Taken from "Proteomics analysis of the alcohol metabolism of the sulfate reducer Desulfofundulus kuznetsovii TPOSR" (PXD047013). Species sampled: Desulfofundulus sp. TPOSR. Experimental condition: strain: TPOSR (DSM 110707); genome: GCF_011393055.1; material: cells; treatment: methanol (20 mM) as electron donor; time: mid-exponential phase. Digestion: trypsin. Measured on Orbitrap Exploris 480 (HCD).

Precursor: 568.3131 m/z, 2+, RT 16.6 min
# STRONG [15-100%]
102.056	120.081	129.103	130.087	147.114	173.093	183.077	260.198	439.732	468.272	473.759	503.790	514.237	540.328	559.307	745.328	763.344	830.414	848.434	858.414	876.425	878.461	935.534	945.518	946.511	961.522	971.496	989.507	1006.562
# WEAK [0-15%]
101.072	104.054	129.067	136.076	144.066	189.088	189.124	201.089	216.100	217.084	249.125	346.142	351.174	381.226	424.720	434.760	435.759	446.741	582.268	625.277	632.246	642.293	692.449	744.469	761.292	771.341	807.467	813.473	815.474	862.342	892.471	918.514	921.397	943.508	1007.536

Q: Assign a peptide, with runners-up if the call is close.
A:
#1 EAGADRYLLK 99%

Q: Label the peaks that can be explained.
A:
  101.072 internal AG-CO
  102.056 a1
  129.067 internal AG
  129.103 y1-H2O
  130.087 y1-NH3
  136.076 Y immonium
  147.114 y1
  173.093 a2
  183.077 b2-H2O
  201.089 b2
  260.198 y2
  468.272 y8^2+
  503.790 y9^2+
  559.307 parent-H2O^2+
  582.268 b6-H2O
  692.449 y5
  745.328 b7-H2O
  763.344 b7
  807.467 y6
  848.434 a8
  858.414 b8-H2O
  876.425 b8
  918.514 y8-NH3
  935.534 y8
  971.496 b9-H2O
  989.507 b9
  1006.562 y9

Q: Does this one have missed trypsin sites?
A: 1, after R6.

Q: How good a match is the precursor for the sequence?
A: Error in ppm: +7.3 (calculated m/z 568.3089).

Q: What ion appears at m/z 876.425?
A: The annotation at m/z 876.425 is b8, which stands for the first 8 residues (EAGADRYL), charge 1+.